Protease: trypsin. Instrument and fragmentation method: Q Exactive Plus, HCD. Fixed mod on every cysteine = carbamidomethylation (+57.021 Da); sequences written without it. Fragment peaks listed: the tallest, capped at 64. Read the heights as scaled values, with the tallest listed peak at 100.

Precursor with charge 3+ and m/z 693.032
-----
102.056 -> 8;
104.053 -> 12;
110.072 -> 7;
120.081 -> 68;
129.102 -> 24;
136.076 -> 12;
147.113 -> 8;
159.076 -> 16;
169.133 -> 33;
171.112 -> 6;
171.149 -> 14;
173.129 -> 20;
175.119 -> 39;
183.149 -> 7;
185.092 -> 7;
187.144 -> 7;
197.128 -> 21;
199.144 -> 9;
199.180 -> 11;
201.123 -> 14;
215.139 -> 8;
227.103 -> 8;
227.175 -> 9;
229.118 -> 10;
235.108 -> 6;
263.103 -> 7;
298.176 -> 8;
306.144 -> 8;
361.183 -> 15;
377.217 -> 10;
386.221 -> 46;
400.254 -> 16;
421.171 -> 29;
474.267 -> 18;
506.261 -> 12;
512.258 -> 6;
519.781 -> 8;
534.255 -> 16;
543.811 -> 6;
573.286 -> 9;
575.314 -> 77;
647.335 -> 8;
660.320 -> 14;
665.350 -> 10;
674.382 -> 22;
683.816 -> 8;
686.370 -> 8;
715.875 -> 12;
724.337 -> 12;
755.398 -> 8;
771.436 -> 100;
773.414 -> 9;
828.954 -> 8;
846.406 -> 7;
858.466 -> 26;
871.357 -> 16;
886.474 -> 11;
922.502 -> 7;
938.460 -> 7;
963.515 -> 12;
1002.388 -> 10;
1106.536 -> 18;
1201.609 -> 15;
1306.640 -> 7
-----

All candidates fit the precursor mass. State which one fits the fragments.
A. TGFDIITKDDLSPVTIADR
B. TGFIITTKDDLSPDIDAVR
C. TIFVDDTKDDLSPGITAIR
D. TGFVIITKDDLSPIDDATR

A: TGFDIITKDDLSPVTIADR. The matched b and y ions number 20 for A, 4 for B, 3 for C and 4 for D.

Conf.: 99%
Fragment matches: 120.081 [F immonium]; 159.076 [b2]; 169.133 [internal PV-CO]; 173.129 [internal LS-CO]; 175.119 [y1]; 185.092 [internal SP]; 187.144 [internal IT-CO]; 197.128 [internal PV]; 199.180 [internal II-CO]; 201.123 [internal LS]; 215.139 [internal IT]; 227.175 [internal II]; 229.118 [internal DI]; 235.108 [internal FD-CO]; 263.103 [internal FD]; 298.176 [internal LSP]; 306.144 [b3]; 361.183 [y3]; 377.217 [y7-H2O(2+)]; 386.221 [y7(2+)]; 421.171 [b4]; 474.267 [y4]; 506.261 [a5]; 534.255 [b5]; 575.314 [y5]; 647.335 [b6]; 665.350 [y12(2+)]; 674.382 [y6]; 715.875 [y13(2+)]; 771.436 [y7]; 828.954 [y15(2+)]; 858.466 [y8]; 886.474 [y16(2+)]; 1106.536 [b10]; 1201.609 [y11]; 1306.640 [b12]